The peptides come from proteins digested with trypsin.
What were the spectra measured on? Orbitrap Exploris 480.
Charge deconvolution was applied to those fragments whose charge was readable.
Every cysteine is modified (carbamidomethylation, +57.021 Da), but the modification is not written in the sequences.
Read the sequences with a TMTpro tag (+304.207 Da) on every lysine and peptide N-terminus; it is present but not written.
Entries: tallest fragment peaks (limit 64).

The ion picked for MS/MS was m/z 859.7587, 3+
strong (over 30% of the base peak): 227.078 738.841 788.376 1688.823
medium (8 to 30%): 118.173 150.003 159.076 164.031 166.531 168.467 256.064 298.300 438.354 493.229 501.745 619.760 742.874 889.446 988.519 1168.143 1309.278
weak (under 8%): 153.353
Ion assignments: [(889.446, "b5"), (988.519, "b6 +V"), (738.841, "b10++"), (788.376, "b11++ +V"), (1688.823, "b12 +I"), (159.076, "internal SA")]
Interpretation: GFHQDVPM[Oxidation]EDVIIESAEVIE
Confidence: 90%
Modified residues: oxidation on M8
Chemical formula: C107[13C]7H178N24[15N]2O39S
Calculated monoisotopic mass: 2576.2641 Da
Error: -3.8 ppm
Share of listed intensity explained: 44%
Backbone bonds with an ion: 5 of 19
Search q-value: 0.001
Residues the ladder does not order: G1-D5, P7-D10, I13-E20